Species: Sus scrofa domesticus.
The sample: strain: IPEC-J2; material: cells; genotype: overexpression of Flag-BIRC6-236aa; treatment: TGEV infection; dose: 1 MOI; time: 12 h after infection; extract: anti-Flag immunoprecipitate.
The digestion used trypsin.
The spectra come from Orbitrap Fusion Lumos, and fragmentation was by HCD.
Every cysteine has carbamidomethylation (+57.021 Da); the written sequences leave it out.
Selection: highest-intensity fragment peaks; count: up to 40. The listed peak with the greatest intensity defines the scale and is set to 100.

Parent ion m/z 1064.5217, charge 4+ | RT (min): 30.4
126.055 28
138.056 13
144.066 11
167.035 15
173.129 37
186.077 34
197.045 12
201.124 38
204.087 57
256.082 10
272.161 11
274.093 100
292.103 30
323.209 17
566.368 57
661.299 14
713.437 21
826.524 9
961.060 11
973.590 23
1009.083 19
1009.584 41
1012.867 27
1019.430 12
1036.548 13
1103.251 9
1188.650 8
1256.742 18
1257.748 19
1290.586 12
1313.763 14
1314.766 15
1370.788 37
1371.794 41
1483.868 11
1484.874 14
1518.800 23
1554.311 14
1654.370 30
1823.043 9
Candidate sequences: unidentified
Observed mass: 4254.058 Da